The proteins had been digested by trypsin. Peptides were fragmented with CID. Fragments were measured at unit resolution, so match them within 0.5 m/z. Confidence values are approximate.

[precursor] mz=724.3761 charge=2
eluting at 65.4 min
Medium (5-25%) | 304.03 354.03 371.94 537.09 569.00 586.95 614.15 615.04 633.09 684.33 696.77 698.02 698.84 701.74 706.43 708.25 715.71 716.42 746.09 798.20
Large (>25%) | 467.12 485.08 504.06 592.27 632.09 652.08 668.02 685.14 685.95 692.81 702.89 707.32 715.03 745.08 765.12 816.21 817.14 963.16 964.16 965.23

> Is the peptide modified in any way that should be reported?
No, none to report.

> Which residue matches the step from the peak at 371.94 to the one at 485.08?
With a residue mass of 113.08, leucine or isoleucine (L/I) matches the gap of 113.14.

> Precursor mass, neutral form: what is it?
1446.738 Da, calculated as (m/z − 1.00728) × 2.

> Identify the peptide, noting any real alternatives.
#1 EELIFALQEAER, confident

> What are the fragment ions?
y(2)	304.03
y(4)	504.06
y(6)	745.08
y(7)	816.21
y(8)	963.16
b(3)	371.94
b(4)	485.08
y(5)-NH3	615.04
b(3)-H2O	354.03
b(4)-H2O	467.12
b(5)-H2O	614.15
b(6)-H2O	685.14
y(5) or b(5)	632.09
b(7)-H2O or y(7)-H2O	798.20
precursor-H2O++	715.03
y(6) isotope	746.09
y(8) isotope	964.16

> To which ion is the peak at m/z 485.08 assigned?
The signal at m/z 485.08 is annotated b(4): the first 4 residues (EELI), charge 1+.